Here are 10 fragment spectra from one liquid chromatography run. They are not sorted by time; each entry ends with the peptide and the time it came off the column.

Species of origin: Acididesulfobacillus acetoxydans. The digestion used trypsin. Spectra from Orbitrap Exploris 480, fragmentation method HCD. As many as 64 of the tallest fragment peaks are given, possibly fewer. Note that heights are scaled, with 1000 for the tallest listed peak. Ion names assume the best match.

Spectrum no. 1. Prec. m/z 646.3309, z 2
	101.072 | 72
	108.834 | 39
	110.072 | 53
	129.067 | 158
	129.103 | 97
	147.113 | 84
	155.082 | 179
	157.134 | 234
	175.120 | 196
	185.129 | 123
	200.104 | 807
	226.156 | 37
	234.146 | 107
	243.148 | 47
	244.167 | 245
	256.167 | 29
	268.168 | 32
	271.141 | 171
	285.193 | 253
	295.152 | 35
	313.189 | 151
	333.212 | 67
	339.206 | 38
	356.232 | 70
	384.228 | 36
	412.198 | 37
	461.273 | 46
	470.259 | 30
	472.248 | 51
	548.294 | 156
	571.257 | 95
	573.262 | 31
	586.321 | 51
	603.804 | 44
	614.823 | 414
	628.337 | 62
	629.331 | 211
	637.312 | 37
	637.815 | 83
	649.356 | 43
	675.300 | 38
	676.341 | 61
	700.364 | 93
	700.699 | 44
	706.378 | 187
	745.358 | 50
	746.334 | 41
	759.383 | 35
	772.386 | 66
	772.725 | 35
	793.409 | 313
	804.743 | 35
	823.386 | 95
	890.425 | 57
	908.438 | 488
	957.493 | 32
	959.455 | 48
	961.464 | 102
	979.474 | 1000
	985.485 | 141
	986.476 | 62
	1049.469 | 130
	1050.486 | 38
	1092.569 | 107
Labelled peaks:
mz,ion
147.113,y1
234.146,y2
333.212,y3
461.273,y4
649.356,y6
706.378,y7
793.409,y8
908.438,y9
979.474,y10
1092.569,y11
129.067,b2
200.104,b3
313.189,b4
384.228,b5
959.455,b11
129.103,y1-H2O
890.425,y9-H2O
961.464,y10-H2O
101.072,a2
285.193,a4
356.232,a5
637.815,precursor-NH3^2+
157.134,int(AI-CO)
185.129,int(AI)
256.167,int(AAI)
Putative peptide: GAAIADSGTSQVSK, 0.99
RT (min): 8.3

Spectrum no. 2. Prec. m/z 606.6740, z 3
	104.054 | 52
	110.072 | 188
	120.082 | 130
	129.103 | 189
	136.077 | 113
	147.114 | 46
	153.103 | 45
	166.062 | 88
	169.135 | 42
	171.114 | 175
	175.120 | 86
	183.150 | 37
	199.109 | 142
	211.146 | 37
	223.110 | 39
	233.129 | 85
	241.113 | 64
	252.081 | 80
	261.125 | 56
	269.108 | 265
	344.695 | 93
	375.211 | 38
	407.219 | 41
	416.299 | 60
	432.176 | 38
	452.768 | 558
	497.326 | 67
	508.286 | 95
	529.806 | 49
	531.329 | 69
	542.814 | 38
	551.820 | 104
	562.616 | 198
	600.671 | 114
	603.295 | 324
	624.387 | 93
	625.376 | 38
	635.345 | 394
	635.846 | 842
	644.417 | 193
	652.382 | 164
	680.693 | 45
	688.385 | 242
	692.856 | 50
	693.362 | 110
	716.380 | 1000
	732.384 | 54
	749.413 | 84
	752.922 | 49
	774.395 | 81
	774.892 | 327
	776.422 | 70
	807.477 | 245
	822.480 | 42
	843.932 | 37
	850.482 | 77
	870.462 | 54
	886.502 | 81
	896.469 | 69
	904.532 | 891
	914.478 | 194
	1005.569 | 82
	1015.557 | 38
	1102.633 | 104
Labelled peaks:
mz,ion
147.114,y1
416.299,y3
531.329,y4
644.417,y5
807.477,y6
904.532,y7
452.768,y7^2+
1005.569,y8
1102.633,y9
551.820,y9^2+
603.295,b5
716.380,b6
407.219,b7^2+
914.478,b8
129.103,y1-H2O
542.814,y9-H2O^2+
652.382,b6-CH4SO
850.482,b8-CH4SO
896.469,b8-H2O
635.345,b11-H2O^2+
692.856,b12-H2O^2+
688.385,a6
600.671,precursor-H2O^3+
171.114,int(GI)
183.150,int(IP-CO)
199.109,int(PT)
211.146,int(IP)
233.129,int(PY-CO)
261.125,int(PY)
104.054,M immonium
136.077,Y immonium
Putative peptide: M(+15.99)RIEGIPTPYLDRLK, 0.99
RT (min): 25.3

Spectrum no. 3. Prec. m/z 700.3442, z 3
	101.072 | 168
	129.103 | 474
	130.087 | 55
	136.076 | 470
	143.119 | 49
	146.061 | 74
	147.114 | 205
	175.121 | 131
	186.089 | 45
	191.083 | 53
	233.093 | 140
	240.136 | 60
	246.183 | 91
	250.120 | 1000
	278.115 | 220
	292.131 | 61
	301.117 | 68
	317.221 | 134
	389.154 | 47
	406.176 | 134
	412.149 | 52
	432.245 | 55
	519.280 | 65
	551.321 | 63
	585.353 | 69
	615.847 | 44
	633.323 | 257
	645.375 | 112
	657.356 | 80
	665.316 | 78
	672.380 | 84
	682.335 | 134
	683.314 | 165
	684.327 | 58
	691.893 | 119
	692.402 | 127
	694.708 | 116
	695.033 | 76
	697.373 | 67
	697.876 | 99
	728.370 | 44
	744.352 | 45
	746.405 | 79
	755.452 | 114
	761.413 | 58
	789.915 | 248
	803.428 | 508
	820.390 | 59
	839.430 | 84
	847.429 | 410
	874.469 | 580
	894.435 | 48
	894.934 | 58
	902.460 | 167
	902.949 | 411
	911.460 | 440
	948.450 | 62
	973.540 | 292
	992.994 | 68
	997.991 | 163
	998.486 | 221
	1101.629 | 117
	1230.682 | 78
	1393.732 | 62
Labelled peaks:
mz,ion
147.114,y1
246.183,y2
317.221,y3
432.245,y4
519.280,y5
633.323,y6
746.405,y7
803.428,y8
874.469,y9
973.540,y10
1101.629,y11
551.321,y11^2+
1230.682,y12
615.847,y12^2+
1393.732,y13
697.373,y13^2+
761.413,y14^2+
789.915,y15^2+
847.429,y16^2+
911.460,y17^2+
992.994,y18^2+
278.115,b2
406.176,b3
129.103,y1-H2O
130.087,y1-NH3
902.460,y17-H2O^2+
902.949,y17-NH3^2+
389.154,b3-NH3
250.120,a2
186.089,int(GQ)
292.131,int(YQ)
301.117,int(QDG)
101.072,Q immonium
136.076,Y immonium
697.876,y13^2+ 13C
Putative peptide: NYQDGQYEKVAGINSDAVK, 0.99
RT (min): 18.1

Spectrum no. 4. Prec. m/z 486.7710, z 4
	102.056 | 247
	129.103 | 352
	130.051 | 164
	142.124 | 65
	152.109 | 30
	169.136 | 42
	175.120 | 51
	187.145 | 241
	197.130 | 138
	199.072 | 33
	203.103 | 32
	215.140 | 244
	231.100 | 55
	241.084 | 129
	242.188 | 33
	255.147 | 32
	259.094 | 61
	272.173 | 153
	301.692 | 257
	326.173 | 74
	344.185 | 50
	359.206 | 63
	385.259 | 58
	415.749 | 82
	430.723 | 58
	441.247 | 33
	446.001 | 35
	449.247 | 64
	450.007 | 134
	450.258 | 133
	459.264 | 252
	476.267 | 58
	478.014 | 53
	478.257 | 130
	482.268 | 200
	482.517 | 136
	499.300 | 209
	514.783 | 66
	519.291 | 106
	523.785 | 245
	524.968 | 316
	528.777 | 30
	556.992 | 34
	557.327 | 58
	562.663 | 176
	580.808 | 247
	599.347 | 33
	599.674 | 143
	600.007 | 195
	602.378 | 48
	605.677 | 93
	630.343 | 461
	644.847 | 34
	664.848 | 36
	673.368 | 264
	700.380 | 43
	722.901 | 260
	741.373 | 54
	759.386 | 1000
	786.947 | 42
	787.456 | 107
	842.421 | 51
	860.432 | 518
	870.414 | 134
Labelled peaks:
mz,ion
175.120,y1
602.378,y5
301.692,y5^2+
359.206,y6^2+
415.749,y7^2+
459.264,y8^2+
523.785,y9^2+
580.808,y10^2+
673.368,y12^2+
449.247,y12^3+
722.901,y13^2+
482.268,y13^3+
786.947,y14^2+
524.968,y14^3+
562.663,y15^3+
605.677,y16^3+
130.051,b1
259.094,b2
599.347,b5
700.380,y6-NH3
450.258,y8-H2O^2+
514.783,y9-H2O^2+
664.848,y12-NH3^2+
241.084,b2-H2O
441.247,b8-NH3^2+
102.056,a1
231.100,a2
344.185,a3
482.517,precursor-NH3^4+
242.188,int(IK)
Putative peptide: (+42.01)-SEIKVGKNESLDSALRR, 0.98
Probable second peptide in the scan: LTEMNLPR (2+), giving b2 215.140, y2 272.173, y3 385.259, y4 499.300, y5 630.343, y6 759.386, y7 860.432
RT (min): 18.1

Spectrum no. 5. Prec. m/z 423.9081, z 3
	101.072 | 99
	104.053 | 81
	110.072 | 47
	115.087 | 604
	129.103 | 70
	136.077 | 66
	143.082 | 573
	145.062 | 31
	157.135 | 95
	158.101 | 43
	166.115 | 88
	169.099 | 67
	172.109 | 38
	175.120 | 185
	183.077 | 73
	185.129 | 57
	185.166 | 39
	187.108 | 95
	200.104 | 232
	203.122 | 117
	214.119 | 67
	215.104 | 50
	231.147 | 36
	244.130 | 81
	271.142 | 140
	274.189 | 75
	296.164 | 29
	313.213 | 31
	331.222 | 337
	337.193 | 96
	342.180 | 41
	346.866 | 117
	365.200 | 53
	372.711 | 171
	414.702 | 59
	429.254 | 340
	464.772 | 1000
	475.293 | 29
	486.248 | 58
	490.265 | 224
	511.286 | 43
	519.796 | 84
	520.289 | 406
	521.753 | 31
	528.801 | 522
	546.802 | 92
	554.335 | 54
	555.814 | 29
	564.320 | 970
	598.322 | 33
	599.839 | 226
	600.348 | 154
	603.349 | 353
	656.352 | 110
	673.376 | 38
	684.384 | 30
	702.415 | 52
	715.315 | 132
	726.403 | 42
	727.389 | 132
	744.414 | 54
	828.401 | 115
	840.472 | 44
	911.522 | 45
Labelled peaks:
mz,ion
175.120,y1
331.222,y2
166.115,y2^2+
673.376,y6
337.193,y6^2+
744.414,y7
372.711,y7^2+
429.254,y8^2+
464.772,y9^2+
528.801,y10^2+
564.320,y11^2+
599.839,y12^2+
143.082,b2
214.119,b3
342.180,b4
313.213,y2-H2O
486.248,y4-NH3
656.352,y6-NH3
726.403,y7-H2O
727.389,y7-NH3
840.472,y8-NH3
519.796,y10-H2O^2+
520.289,y10-NH3^2+
115.087,a2
157.135,int(AL-CO)
172.109,int(AQ-CO)
185.129,int(AL)
200.104,int(AQ)
271.142,int(AAQ)
101.072,Q immonium
Putative peptide: AAAQALAGLGDRR, 0.99
Probable second peptide in the scan: SGVLSEVR (2+), giving b2 145.062, b3 244.130, y2 274.189, y4 490.265, y5 603.349, y6 702.415
RT (min): 14.1

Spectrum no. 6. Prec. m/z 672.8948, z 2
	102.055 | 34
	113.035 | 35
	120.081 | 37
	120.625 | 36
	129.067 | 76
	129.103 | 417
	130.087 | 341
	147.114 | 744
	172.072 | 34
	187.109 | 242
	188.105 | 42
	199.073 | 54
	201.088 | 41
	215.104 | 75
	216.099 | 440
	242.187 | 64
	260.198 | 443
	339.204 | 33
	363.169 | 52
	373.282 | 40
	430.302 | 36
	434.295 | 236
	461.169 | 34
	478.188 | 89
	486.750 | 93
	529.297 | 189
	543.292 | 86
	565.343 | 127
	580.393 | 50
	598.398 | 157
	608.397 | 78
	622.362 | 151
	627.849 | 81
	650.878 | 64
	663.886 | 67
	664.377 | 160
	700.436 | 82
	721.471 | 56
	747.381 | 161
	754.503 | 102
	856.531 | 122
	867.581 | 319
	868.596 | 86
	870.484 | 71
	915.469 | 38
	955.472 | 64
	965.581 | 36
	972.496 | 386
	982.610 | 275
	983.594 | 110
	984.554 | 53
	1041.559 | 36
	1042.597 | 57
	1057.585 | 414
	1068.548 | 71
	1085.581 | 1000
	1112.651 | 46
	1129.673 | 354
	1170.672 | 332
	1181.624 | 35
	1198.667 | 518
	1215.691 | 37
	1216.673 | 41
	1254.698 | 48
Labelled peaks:
mz,ion
147.114,y1
260.198,y2
373.282,y3
430.302,y4
598.398,y6
754.503,y7
867.581,y8
434.295,y8^2+
982.610,y9
1129.673,y10
565.343,y10^2+
622.362,y11^2+
216.099,b2
363.169,b3
747.381,b6
915.469,b8
972.496,b9
486.750,b9^2+
1085.581,b10
543.292,b10^2+
1198.667,b11
129.103,y1-H2O
130.087,y1-NH3
242.187,y2-H2O
965.581,y9-NH3
1112.651,y10-NH3
199.073,b2-NH3
461.169,b4-NH3
955.472,b9-NH3
1068.548,b10-NH3
1181.624,b11-NH3
188.105,a2
1057.585,a10
1170.672,a11
663.886,precursor-H2O^2+
664.377,precursor-NH3^2+
129.067,int(AG)
339.204,int(PAGI)
120.081,F immonium
Putative peptide: TNFDLRPAGIIK, 0.90
RT (min): 23.4

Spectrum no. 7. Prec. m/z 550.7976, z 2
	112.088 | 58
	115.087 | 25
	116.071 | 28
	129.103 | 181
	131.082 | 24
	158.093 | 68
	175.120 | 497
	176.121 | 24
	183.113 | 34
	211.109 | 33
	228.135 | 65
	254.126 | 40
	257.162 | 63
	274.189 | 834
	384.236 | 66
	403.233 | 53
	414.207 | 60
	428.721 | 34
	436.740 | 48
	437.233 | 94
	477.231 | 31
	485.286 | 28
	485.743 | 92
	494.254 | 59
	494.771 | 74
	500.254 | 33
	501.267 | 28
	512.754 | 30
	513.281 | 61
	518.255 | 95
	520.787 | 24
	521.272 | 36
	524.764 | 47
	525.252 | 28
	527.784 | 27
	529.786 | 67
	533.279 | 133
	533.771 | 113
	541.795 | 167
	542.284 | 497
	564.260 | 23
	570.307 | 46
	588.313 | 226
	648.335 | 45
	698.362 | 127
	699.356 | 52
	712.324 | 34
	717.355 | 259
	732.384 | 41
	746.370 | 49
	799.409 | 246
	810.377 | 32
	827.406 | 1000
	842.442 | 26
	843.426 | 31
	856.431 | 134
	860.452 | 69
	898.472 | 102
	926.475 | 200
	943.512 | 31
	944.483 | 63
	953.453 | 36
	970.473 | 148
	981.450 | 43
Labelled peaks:
mz,ion
175.120,y1
274.189,y2
403.233,y3
588.313,y5
717.355,y6
437.233,y7^2+
494.254,y8^2+
228.135,b2
384.236,b3
513.281,b4
570.307,b5
698.362,b6
827.406,b7
414.207,b7^2+
926.475,b8
158.093,y1-NH3
257.162,y2-NH3
856.431,y7-NH3
428.721,y7-NH3^2+
970.473,y8-NH3
485.743,y8-NH3^2+
211.109,b2-NH3
810.377,b7-NH3
485.286,a4
799.409,a7
541.795,precursor-H2O^2+
542.284,precursor-NH3^2+
112.088,R-NH3 immonium
176.121,y1 13C
Putative peptide: LNREGQEVR, 0.99
RT (min): 5.4

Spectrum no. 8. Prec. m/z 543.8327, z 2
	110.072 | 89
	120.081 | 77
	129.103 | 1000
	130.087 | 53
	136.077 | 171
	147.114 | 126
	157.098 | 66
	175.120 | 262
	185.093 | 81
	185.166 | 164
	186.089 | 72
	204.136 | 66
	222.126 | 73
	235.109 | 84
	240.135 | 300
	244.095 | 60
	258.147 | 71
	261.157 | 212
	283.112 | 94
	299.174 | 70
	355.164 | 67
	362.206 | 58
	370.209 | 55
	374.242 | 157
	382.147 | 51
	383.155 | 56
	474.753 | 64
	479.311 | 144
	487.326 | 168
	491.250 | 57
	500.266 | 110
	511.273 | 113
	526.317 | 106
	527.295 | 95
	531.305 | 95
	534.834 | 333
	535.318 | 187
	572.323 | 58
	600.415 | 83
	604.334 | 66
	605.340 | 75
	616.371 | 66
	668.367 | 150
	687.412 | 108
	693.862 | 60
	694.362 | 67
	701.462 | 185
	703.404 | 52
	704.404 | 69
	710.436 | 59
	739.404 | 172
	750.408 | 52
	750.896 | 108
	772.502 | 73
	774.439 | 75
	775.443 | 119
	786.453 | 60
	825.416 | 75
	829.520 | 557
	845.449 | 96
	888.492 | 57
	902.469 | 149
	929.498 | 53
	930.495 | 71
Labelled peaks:
mz,ion
147.114,y1
204.136,y2
261.157,y3
374.242,y4
487.326,y5
600.415,y6
701.462,y7
772.502,y8
829.520,y9
479.311,y10^2+
258.147,b2
129.103,y1-H2O
130.087,y1-NH3
240.135,b2-H2O
535.318,precursor-NH3^2+
Putative peptide: EKGATILLGGK, 0.99
Probable second peptide in the scan: M(+15.99)YAVIETGGK (2+), giving y4 362.206, b3 382.147, y5 491.250, y6 604.334, y7 703.404, y8 774.439
RT (min): 13.5

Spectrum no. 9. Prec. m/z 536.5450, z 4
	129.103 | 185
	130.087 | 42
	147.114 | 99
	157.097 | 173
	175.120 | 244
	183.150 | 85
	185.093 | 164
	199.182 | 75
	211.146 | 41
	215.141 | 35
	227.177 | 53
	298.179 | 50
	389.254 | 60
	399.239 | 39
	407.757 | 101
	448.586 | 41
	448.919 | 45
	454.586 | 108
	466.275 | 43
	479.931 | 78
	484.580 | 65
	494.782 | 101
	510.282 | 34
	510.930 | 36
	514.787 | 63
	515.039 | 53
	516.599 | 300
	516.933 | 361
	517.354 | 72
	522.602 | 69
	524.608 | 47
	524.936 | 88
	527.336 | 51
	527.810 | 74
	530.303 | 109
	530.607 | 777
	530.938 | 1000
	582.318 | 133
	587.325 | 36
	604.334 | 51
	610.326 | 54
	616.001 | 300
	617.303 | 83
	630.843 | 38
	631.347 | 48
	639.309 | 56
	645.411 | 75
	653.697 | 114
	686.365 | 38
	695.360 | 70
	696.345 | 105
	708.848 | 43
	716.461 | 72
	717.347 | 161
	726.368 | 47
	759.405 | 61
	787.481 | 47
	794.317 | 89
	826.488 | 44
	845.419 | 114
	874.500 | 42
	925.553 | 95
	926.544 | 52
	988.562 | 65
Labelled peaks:
mz,ion
175.120,y1
389.254,y3
517.354,y4
645.411,y5
787.481,y7
466.275,y9^2+
988.562,y10
494.782,y10^2+
530.303,y11^2+
587.325,y12^2+
630.843,y13^2+
695.360,y14^2+
759.405,y15^2+
582.318,y18^3+
616.001,y19^3+
653.697,y20^3+
514.787,y21^4+
185.093,b2
298.179,b3
686.365,y14-H2O^2+
157.097,a2
399.239,int(AAQK)
515.039,y21^4+ 13C
631.347,y13^2+ 13C
Putative peptide: SPLTGGIKESNAGGSAAQKLTR, 0.99
RT (min): 13.7

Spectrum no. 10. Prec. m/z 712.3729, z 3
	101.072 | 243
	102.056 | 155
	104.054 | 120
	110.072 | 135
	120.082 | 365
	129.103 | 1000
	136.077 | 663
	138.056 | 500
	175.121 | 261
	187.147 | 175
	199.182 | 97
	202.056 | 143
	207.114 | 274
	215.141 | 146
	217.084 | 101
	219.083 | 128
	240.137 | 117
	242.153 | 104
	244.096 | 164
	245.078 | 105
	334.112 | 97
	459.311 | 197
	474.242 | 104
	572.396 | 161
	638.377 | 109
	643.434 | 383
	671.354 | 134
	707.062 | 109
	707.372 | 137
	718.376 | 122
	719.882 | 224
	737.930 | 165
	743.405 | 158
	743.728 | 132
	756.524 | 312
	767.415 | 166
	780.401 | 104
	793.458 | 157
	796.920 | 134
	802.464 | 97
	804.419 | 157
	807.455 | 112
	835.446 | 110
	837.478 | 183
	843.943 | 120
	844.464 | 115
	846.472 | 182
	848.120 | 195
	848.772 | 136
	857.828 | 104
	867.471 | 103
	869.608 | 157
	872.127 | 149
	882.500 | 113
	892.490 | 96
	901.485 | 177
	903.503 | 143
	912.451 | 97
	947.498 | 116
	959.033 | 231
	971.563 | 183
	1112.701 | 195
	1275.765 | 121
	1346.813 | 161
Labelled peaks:
mz,ion
175.121,y1
459.311,y4
572.396,y5
643.434,y6
756.524,y7
869.608,y8
1112.701,y10
1275.765,y11
638.377,y11^2+
1346.813,y12
737.930,y13^2+
837.478,y15^2+
959.033,y17^2+
219.083,b2
334.112,b3
793.458,y14-NH3^2+
892.490,y16-H2O^2+
242.153,int(ALG)
101.072,Q immonium
102.056,E immonium
104.054,M immonium
136.077,Y immonium
Putative peptide: AM(+15.99)DQAQQAYNELLALGVKR, 0.99
RT (min): 32.9